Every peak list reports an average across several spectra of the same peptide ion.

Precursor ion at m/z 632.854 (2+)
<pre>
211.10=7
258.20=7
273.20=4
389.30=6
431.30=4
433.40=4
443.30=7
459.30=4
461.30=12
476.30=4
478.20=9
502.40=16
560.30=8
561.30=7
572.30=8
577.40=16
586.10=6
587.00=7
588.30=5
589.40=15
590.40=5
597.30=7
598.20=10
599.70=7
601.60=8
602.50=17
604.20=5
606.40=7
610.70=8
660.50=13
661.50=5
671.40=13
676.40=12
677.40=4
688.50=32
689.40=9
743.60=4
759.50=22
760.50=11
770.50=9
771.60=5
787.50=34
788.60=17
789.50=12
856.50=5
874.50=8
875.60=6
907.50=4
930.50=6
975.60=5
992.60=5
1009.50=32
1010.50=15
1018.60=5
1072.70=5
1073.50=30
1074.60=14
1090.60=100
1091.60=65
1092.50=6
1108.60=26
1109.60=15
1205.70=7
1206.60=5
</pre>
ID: RVGYLVVSTDR
Assignment confidence: near certain
Modified residues: none
Molecular formula: C55H93N17O17
Theoretical neutral mass: 1263.6935 Da
Intensity explained: 73%
Fragment matches: 273.20 -> y(2)-NH3; 459.30 -> b(4)-NH3; 461.30 -> y(4)-NH3; 476.30 -> b(4); 478.20 -> y(4); 560.30 -> y(5)-NH3; 572.30 -> b(5)-NH3; 577.40 -> y(5); 589.40 -> b(5); 590.40 -> b(5) M+1; 671.40 -> b(6)-NH3; 676.40 -> y(6); 677.40 -> y(6) M+1; 688.50 -> b(6); 689.40 -> b(6) M+1; 759.50 -> a(7); 770.50 -> b(7)-NH3; 787.50 -> b(7); 788.60 -> b(7) M+1; 789.50 -> y(7); 856.50 -> b(8)-H2O; 874.50 -> b(8); 875.60 -> b(8) M+1; 975.60 -> b(9); 992.60 -> y(9)-NH3; 1009.50 -> y(9); 1010.50 -> y(9) M+1; 1072.70 -> b(10)-H2O; 1073.50 -> b(10)-NH3; 1074.60 -> b(10)-NH3 M+1; 1090.60 -> b(10); 1091.60 -> b(10) M+1; 1108.60 -> y(10); 1109.60 -> y(10) M+1

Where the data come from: Source species: Escherichia coli. Method used for fragmentation: CID. The fragment scans are low resolution (about ±0.5 m/z).